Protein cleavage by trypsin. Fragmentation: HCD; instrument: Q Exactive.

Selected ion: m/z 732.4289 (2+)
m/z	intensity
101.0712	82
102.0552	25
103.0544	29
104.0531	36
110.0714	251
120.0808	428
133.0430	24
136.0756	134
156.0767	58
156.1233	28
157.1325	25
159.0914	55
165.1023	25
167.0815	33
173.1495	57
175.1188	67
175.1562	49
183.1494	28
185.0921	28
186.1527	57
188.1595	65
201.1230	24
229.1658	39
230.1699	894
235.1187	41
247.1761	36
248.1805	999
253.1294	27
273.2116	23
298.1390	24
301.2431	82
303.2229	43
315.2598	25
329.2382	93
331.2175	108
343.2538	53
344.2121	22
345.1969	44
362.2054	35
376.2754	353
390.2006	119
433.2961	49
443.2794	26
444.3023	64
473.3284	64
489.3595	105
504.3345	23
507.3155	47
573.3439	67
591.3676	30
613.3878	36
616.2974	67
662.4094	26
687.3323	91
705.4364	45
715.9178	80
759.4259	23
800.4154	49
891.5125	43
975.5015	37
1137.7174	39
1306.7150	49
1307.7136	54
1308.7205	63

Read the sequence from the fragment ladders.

For the precursor at m/z 732.4289 in charge state 2+, the neutral mass is 1462.843 Da.

y ladder from the C-terminus, baseline water + proton = 19.018:
y1 376.2754: +357.2576 = K(+229.16)
y2 489.3595: +113.0841 = L/I
y4 705.4364: +216.0769 = a gap (could be D + T, or E + S, in either order)
y5 891.5125: +186.0761 = W
Subtract the last y ion from the whole peptide (MH+): 572.34 = a gap, left open

b series, read from the N-terminus, starting from a proton (1.007):
b1 331.2175: +330.2102 = T with the terminal +229.16
b2 444.3023: +113.0848 = L/I
b3 573.3439: +129.0416 = E
b4 759.4259: +186.0820 = W
b6 975.5015: +216.0756 = a gap (could be D + T, or E + S, in either order)
Subtracting water and the last b ion from MH+: 470.34 = a gap (could be K(+229.16) + L/I, in either order)

Together the steps give [TMT6plex]-TLEW[gap 216.0756]LK[TMT6plex], with each open stretch written as its mass. Each L may be isoleucine.

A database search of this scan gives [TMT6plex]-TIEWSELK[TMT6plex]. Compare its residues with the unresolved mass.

Gap 216.0756 -> SE (216.075)
Peptide mass: 1462.844 Da (calculated).

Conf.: 0.99
Fragment matches: 102.0552 [immonium E], 159.0914 [immonium W], 230.1699 [whole tag], 303.2229 [a1], 331.2175 [b1], 344.2121 [y4-H2O²⁺], 376.2754 [y1], 444.3023 [b2], 489.3595 [y2], 573.3439 [b3], 705.4364 [y4], 759.4259 [b4], 891.5125 [y5], 975.5015 [b6]